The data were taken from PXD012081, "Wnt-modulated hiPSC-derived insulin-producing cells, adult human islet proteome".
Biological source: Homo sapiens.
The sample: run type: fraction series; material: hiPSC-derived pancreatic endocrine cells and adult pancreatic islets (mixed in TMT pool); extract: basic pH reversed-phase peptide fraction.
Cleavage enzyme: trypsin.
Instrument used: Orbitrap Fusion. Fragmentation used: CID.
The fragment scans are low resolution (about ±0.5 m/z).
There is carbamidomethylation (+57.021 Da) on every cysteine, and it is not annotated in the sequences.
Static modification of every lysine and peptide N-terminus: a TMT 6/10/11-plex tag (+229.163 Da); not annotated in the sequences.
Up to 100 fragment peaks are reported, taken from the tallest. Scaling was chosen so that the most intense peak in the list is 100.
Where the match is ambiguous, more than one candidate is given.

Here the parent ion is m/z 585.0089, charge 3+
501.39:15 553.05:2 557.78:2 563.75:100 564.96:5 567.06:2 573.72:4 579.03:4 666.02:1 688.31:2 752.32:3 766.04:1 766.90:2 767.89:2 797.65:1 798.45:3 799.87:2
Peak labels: y5 (752.32); b5++ or a3 (501.39)
Match: EGIKDGATM[Oxidation]K
Conf.: about even, 60%
Precursor neutral mass: 1752.005 Da